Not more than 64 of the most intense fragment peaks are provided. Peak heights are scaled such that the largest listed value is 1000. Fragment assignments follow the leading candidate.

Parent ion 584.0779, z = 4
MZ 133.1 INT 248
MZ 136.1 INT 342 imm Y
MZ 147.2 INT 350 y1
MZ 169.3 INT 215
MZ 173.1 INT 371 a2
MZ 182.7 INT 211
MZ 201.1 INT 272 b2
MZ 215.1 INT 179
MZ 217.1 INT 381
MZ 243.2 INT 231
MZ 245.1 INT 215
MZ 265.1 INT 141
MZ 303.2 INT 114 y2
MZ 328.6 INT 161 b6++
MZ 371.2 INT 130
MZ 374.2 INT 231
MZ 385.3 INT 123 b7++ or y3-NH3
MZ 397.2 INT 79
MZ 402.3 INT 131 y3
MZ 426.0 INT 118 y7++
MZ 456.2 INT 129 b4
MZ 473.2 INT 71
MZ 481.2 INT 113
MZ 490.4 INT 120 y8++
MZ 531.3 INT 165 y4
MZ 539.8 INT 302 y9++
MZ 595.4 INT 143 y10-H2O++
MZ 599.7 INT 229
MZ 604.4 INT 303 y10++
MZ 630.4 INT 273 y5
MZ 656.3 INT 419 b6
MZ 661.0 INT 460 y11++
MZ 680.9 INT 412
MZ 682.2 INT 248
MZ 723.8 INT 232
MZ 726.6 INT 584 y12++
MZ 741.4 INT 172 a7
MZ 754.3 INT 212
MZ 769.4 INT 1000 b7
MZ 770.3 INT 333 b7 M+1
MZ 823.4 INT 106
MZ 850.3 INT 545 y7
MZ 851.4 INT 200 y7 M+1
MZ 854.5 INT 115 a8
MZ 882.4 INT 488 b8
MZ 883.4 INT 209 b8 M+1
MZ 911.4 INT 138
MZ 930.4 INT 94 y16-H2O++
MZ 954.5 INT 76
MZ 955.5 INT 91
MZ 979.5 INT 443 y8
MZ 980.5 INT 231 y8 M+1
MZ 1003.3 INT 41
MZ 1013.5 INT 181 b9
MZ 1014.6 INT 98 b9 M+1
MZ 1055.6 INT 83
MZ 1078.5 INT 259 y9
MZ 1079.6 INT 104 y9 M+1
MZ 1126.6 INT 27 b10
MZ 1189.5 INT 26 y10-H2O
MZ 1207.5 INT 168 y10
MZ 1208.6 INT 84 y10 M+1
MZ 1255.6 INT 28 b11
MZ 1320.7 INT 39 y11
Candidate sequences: {"TVVREAIIMLEVEGYVEVRK": 0.99}
Calculated monoisotopic mass: 2332.2825 Da
Intensity explained: 69%
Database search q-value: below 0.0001
Residues whose order the peaks leave open: T1-V2, V3-R4, E5-A6, G14-Y15

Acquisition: The protease used was trypsin. Spectra were recorded on Orbitrap Fusion using HCD fragmentation. MS2 resolution: low (0.5 m/z tolerance).